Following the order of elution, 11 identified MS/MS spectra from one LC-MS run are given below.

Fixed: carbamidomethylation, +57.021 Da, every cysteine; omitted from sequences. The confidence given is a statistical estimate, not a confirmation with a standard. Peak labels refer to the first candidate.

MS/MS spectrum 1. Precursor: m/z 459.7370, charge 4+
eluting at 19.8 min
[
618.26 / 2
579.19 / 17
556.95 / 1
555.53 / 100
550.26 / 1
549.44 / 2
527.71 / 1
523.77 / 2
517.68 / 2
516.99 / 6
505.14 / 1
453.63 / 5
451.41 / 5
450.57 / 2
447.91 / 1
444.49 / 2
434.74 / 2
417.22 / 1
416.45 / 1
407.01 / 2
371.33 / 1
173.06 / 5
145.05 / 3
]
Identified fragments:
516.99	y15+++
555.53	y16+++
579.19	y17+++
173.06	b2
145.05	a2
Candidates:
1) TADGDEGGKHHLISATVK	0.90
Monoisotopic mass: 1834.9173 Da
Order not fixed by the main ion series: G4-K18

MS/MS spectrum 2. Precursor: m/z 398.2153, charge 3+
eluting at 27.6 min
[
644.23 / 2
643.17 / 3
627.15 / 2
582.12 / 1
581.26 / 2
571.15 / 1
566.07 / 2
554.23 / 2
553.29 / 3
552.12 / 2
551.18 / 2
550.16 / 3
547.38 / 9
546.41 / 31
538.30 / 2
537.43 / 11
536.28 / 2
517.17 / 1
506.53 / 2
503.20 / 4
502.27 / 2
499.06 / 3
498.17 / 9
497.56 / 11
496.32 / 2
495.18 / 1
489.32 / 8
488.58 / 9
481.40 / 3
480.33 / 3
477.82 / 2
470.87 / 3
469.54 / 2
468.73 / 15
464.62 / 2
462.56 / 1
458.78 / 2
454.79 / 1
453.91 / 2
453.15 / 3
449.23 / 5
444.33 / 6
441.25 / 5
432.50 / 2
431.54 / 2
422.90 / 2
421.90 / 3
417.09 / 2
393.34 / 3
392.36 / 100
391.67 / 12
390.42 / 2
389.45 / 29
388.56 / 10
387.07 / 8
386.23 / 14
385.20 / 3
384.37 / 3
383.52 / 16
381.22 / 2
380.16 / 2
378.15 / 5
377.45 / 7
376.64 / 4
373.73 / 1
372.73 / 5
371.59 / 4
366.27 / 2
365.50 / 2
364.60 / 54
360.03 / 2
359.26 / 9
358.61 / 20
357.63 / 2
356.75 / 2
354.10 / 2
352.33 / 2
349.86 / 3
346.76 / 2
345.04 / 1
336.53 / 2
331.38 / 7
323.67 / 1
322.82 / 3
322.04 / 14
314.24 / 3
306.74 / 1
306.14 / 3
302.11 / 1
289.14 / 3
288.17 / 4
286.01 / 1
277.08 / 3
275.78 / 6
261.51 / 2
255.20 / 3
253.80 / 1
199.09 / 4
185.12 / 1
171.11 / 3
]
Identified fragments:
288.17	y2
322.04	y5++
498.17	y8++
364.60	y9+++
199.09	b2
449.23	b4
388.56	b7++
537.43	y9-H2O++
546.41	y4 or y9++
392.36	prec-H2O+++
Candidates:
1) TPLHTPEELR	0.99
Monoisotopic mass: 1191.6248 Da
Order not fixed by the main ion series: L3-H4, P6-E7, L9-R10

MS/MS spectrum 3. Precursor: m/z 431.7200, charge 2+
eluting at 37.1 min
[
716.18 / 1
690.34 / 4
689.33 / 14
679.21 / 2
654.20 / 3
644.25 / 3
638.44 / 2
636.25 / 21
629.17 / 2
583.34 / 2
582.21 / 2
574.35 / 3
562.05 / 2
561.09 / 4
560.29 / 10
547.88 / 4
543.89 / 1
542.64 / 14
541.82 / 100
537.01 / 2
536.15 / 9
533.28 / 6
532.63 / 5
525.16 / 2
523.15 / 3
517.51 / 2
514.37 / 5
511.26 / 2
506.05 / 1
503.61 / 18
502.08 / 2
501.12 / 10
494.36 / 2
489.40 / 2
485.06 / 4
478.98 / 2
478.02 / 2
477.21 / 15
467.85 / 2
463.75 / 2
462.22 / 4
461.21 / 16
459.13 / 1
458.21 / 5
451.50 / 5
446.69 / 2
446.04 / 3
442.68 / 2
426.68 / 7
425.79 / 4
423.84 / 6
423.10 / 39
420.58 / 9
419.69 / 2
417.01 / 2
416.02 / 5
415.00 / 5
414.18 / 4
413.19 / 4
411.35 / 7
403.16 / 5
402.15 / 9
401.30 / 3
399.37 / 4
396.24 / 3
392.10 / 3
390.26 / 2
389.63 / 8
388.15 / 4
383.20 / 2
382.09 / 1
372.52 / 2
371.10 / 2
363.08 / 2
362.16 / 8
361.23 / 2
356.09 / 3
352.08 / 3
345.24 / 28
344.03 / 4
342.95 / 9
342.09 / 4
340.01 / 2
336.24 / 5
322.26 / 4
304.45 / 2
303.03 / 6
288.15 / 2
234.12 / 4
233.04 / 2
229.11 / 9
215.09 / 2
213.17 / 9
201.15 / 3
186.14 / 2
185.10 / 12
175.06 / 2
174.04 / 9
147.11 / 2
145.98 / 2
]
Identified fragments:
234.12	y2
362.16	y3
461.21	y4
560.29	y5
689.33	y6
345.24	y6++
174.04	b1
303.03	b2
402.15	b3
501.12	b4
629.17	b5
145.98	a1
423.10	prec-H2O++
363.08	y3 13C
462.22	y4 13C
502.08	b4 13C
561.09	y5 13C
690.34	y6 13C
Candidates:
1) (+42.01)-MEVVQSK	0.99
Monoisotopic mass: 861.4266 Da
Order not fixed by the main ion series: S6-K7

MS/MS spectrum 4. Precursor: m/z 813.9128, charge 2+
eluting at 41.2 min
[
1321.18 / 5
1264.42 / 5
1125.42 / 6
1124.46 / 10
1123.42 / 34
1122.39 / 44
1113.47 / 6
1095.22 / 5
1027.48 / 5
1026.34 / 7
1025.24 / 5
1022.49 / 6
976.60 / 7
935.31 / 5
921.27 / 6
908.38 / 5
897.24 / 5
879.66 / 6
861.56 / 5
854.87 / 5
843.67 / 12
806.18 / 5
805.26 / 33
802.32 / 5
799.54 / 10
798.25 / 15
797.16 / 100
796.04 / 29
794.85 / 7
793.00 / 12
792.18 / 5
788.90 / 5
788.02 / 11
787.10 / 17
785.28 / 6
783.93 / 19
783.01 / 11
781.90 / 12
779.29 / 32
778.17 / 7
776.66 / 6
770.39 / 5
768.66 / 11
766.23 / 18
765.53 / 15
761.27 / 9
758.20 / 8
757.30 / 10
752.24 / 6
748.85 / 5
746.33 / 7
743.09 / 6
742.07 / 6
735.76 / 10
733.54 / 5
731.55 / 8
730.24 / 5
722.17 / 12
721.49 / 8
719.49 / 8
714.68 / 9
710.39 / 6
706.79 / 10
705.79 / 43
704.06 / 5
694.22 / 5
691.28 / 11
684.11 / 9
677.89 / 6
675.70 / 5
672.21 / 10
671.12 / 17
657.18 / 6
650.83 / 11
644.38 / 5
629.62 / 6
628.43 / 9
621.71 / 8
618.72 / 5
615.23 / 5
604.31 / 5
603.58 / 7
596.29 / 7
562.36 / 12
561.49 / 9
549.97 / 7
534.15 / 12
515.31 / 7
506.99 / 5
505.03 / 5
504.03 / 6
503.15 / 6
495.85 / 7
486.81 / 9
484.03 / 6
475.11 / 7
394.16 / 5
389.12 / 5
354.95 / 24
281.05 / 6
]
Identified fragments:
534.15	y4
671.12	y5
897.24	y7
1026.34	y8
1113.47	y9
621.71	y10++
757.30	y13++
730.24	b7
766.23	y6-H2O
805.26	prec-H2O++
1027.48	y8 13C
Candidates:
1) LAEAESEILHNCIK	0.90
Monoisotopic mass: 1625.8083 Da
Order not fixed by the main ion series: A2-A4, N11-K14

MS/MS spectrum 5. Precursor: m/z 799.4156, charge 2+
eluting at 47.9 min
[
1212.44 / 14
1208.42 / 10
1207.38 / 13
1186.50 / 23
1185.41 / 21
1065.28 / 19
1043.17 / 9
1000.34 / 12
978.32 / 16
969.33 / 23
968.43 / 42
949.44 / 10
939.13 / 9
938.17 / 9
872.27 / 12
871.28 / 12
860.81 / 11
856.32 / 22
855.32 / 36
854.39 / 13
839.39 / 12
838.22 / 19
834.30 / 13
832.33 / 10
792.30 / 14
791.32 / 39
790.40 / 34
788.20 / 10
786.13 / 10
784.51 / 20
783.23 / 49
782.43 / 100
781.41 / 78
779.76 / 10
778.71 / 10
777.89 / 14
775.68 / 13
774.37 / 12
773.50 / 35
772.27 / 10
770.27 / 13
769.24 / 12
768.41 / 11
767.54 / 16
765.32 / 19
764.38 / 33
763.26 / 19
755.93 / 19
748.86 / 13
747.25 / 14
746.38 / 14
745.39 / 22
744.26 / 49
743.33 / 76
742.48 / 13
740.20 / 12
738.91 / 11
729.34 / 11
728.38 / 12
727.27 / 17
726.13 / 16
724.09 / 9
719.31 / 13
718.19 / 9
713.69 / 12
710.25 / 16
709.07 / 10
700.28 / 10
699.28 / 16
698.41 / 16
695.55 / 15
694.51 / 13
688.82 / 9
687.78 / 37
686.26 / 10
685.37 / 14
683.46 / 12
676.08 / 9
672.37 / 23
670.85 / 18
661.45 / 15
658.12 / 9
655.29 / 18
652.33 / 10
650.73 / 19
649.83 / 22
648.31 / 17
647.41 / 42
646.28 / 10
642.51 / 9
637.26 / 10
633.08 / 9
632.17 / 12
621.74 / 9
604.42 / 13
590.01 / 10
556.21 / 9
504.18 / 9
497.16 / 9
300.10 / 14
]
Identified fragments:
646.28	y6
743.33	y7
871.28	y8
1000.34	y9
1185.41	y11
300.10	b2
727.27	b6
855.32	b7
710.25	b6-NH3
790.40	prec-H2O++
791.32	prec-NH3++
856.32	b7 13C
Candidates:
1) WLIGQEQPPESVSK	0.90
Monoisotopic mass: 1596.8148 Da
Order not fixed by the main ion series: W1-L2, G4-Q5, P9-K14

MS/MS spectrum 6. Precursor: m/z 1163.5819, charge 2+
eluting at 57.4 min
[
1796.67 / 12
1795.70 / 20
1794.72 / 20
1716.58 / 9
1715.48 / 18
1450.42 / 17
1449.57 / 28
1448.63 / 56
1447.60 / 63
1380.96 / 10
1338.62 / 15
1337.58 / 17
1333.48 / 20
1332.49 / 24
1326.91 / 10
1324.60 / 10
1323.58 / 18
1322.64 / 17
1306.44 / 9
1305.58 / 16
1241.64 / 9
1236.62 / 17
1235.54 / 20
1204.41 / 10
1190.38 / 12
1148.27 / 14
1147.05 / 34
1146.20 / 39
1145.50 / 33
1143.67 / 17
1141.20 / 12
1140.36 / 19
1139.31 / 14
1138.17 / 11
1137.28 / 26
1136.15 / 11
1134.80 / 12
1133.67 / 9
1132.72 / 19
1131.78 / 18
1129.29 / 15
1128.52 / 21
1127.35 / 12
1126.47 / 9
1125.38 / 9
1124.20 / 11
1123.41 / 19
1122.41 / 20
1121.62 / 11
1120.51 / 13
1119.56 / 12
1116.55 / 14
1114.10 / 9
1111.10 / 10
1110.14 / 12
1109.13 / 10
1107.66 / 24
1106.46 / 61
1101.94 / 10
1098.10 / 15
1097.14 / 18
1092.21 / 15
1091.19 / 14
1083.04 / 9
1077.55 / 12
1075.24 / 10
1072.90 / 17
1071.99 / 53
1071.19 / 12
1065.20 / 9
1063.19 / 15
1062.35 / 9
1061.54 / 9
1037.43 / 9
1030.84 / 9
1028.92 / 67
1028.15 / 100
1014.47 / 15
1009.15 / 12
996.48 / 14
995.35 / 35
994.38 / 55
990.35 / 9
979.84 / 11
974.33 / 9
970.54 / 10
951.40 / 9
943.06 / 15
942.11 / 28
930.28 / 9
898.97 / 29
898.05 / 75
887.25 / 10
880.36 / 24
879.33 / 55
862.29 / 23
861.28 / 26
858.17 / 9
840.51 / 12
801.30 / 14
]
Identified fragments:
994.38	y10
1122.41	y11
1235.54	y12
1447.60	y14
1794.72	y17
898.05	y17++
1028.15	y19++
1071.99	y20++
879.33	b8
1204.41	b11
1332.49	b12
1106.46	b21++
861.28	b8-H2O
880.36	b8 13C
995.35	y10 13C
1236.62	y12 13C
1448.63	y14 13C
1795.70	y17 13C
Candidates:
1) ALSPYPSYPDLKPPTSPSPSQP	0.99
Monoisotopic mass: 2325.1529 Da
Order not fixed by the main ion series: A1-L2, P4-Y5, P6-Y8, P9-D10, P13-Q21

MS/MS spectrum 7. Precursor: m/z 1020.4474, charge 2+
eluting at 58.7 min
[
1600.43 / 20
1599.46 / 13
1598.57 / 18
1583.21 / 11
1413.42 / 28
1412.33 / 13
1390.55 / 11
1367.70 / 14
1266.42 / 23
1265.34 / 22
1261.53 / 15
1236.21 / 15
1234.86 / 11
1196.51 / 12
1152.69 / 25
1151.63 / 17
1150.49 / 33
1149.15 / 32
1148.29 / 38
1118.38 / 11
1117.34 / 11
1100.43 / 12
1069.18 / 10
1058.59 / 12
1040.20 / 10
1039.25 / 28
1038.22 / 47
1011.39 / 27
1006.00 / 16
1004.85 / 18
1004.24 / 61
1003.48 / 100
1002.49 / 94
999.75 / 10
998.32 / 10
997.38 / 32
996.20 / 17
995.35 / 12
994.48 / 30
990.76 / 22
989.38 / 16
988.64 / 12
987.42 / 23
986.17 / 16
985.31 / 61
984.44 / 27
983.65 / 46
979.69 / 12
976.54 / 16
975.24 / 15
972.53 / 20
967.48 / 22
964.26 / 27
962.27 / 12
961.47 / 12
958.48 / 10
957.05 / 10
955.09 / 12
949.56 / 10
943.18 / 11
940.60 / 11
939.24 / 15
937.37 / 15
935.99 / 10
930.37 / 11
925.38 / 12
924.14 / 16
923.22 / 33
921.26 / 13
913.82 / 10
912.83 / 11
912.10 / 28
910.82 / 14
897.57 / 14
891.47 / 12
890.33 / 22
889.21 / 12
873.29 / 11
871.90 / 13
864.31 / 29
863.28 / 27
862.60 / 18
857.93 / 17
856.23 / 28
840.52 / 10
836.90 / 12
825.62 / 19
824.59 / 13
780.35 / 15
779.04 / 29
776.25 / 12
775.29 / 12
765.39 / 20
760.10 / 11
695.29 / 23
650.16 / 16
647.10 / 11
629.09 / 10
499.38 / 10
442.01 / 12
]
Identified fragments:
650.16	y5
779.04	y6
923.22	y8
1038.22	y9
1265.34	y11
1412.33	y12
1598.57	y13
442.01	b4
775.29	b6
889.21	b7
1002.49	b8
1117.34	b9
1261.53	b11
1390.55	b12
985.31	b8-NH3
1100.43	b9-NH3
1011.39	prec-H2O++
924.14	y8 13C
986.17	b8-NH3 13C
1039.25	y9 13C
1599.46	y13 13C
Candidates:
1) VNEVWFNIDGSESNNCR	0.99
Monoisotopic mass: 2038.8803 Da
Order not fixed by the main ion series: V1-V4, G10-S11, S13-R17

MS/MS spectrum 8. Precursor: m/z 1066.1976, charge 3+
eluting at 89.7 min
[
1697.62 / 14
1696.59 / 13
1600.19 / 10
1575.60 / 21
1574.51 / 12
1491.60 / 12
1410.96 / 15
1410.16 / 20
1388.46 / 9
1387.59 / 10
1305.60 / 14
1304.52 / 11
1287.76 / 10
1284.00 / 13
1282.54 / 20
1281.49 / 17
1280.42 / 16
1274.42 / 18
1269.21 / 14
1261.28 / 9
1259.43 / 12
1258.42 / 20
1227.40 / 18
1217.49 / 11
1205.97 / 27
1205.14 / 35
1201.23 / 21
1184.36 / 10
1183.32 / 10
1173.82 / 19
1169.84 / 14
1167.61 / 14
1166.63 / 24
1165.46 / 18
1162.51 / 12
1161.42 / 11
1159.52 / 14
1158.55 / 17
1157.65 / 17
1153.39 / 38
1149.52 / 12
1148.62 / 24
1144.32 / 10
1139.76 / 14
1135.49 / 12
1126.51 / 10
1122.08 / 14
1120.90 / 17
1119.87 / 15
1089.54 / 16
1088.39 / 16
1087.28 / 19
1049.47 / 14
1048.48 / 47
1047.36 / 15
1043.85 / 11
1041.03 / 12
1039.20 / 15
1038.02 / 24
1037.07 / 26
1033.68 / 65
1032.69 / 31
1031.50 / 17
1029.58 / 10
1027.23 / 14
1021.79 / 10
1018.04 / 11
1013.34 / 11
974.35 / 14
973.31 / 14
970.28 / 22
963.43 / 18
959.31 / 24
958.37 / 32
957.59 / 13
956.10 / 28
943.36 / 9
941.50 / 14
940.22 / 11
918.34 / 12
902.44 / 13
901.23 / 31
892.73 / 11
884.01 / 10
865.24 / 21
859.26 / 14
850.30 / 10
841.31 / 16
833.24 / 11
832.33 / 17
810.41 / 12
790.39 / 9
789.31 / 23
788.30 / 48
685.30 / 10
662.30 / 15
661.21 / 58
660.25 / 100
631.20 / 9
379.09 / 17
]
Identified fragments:
379.09	y3
660.25	y6
788.30	y7
901.23	y8
1119.87	y20++
1284.00	y23++
631.20	b6
859.26	b8
958.37	b9
1258.42	b12
1148.62	b21++
1205.14	b22++
1269.21	b23++
841.31	b8-H2O
1227.40	y10 or y22++
789.31	y7 13C
959.31	b9 13C
1259.43	b12 13C
Candidates:
1) TDSDLVLDVEGNPLEVGSEYYIQPAIGFR	0.99
Monoisotopic mass: 3195.5612 Da
Order not fixed by the main ion series: T1-V6, L7-D8, E10-N12, P13-Y21, P24-I26, G27-R29

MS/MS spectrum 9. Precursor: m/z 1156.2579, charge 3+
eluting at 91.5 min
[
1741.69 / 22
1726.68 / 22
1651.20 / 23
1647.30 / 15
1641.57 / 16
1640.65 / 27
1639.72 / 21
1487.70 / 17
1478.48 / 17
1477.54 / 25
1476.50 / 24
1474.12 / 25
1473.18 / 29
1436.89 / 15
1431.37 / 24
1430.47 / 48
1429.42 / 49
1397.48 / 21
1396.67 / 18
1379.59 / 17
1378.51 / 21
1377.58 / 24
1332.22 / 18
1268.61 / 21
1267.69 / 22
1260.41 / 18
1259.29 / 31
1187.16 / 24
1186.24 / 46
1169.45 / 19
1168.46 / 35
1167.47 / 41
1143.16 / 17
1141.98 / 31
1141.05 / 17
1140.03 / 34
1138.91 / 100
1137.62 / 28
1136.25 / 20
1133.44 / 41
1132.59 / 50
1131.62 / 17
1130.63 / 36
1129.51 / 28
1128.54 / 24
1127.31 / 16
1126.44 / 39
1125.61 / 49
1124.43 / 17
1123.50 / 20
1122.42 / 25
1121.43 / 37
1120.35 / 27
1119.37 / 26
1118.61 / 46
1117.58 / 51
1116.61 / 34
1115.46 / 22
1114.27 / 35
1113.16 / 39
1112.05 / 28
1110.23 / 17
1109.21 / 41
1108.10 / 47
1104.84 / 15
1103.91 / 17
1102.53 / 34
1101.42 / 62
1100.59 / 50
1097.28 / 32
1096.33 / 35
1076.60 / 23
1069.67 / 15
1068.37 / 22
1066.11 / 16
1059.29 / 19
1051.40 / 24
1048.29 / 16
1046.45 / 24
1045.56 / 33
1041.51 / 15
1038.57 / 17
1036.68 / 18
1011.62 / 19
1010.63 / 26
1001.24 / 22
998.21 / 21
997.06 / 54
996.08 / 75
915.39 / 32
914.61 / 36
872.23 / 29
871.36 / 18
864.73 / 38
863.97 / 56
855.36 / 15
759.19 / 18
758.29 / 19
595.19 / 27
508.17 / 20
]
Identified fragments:
508.17	y4
595.19	y5
758.29	y6
1429.42	y12
1726.68	y15
863.97	y15++
914.61	y16++
996.08	y17++
1045.56	y18++
1186.24	y21++
1267.69	y22++
1332.22	y23++
1396.67	y24++
1167.47	b10
1377.58	b12
1639.72	b14
1048.29	b19++
1436.89	b25++
1647.30	b29++
1010.63	b18-H2O++
1168.46	b10 13C
1378.51	b12 13C
1430.47	y12 13C
Candidates:
1) VLVSYIEEYAPIVYTPTVGLVCQNYSGLYR	0.99
Monoisotopic mass: 3465.7530 Da
Order not fixed by the main ion series: V1-I6, P11-I12, P16-V18, L20-N24, G27-Y29

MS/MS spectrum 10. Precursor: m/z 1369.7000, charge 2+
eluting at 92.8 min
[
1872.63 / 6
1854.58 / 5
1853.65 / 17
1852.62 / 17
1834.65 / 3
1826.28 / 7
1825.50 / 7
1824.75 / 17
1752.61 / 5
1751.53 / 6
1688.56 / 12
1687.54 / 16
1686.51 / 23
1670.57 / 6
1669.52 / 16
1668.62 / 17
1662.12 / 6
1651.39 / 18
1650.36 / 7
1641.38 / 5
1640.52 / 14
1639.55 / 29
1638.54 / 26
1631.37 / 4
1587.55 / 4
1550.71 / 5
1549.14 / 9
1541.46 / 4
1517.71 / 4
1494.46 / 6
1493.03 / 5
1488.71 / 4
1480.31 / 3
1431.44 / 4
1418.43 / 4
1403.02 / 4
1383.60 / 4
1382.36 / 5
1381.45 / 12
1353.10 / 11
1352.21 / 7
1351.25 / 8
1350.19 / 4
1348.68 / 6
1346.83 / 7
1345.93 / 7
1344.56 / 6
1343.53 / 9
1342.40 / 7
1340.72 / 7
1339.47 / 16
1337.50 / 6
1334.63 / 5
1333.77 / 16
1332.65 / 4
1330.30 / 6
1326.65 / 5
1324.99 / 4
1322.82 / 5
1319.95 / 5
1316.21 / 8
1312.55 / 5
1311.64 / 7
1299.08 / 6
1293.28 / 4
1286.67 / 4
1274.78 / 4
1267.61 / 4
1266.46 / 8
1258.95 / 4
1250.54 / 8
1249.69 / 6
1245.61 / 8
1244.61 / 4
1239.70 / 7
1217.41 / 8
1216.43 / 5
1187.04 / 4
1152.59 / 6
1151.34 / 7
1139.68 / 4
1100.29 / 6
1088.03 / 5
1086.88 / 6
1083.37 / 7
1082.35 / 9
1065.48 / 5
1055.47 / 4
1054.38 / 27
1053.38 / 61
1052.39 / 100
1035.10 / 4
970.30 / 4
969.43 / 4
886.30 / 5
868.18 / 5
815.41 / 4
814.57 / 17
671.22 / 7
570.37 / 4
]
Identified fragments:
671.22	y5
1052.39	y10
1151.34	y11
1266.46	y12
1381.45	y13
1494.46	y14
1638.54	y16
1852.62	y18
886.30	b9
1100.29	b11
1244.61	b13
1587.55	b16
1686.51	b17
1834.65	y18-H2O
868.18	b9-H2O
1082.35	b11-H2O
1339.47	b14-H2O
1668.62	b17-H2O
1053.38	y10 13C
1083.37	b11-H2O 13C
1267.61	y12 13C
1382.36	y13 13C
1639.55	y16 13C
1669.52	b17-H2O 13C
1687.54	b17 13C
1853.65	y18 13C
Candidates:
1) TALDSIDGITIGSLDDVPGGAVTTFFR	0.90
Monoisotopic mass: 2737.3810 Da
Order not fixed by the main ion series: T1-I9, T10-I11, G12-S13, P18-V22, T23-R27

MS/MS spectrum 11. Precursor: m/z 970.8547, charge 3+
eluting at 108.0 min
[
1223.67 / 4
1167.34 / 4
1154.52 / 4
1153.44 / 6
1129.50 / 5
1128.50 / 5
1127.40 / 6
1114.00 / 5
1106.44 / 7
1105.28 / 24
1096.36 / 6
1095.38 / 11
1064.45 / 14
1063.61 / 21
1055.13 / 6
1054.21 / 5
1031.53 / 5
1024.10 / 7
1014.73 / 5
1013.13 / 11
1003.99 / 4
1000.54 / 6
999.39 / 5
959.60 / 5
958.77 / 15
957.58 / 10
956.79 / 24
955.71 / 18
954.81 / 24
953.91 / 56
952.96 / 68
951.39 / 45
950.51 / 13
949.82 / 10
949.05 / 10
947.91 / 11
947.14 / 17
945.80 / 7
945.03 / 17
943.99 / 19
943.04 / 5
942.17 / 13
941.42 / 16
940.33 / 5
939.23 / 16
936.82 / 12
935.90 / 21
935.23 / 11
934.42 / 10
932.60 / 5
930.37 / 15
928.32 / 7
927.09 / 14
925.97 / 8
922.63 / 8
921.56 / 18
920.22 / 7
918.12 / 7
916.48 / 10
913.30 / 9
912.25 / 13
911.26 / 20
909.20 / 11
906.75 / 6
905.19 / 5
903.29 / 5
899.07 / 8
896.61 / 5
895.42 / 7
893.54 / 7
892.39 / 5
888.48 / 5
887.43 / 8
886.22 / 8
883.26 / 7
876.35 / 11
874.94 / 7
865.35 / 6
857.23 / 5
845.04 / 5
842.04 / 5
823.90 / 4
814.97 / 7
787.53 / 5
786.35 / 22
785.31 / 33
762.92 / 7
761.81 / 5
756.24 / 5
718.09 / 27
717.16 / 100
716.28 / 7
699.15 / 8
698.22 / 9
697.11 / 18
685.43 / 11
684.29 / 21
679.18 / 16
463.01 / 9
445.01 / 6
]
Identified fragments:
684.29	y6
1014.73	y21++
1095.38	b10
1223.67	b12
1013.13	b21++
1063.61	b22++
865.35	b8-H2O
1105.28	b23-H2O++
785.31	y7 or b16++
685.43	y6 13C
1096.36	b10 13C
Candidates:
1) ELNDPENAVIGAFAGALTGAITTPLDVIK	0.90
Monoisotopic mass: 2909.5386 Da
Order not fixed by the main ion series: E1-A8, V9-I10, G11-A12, F13-I21, P24-K29

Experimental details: The proteins had been digested by trypsin. The spectra were recorded with CID fragmentation. Low-resolution MS/MS; allow 0.5 m/z on fragment masses.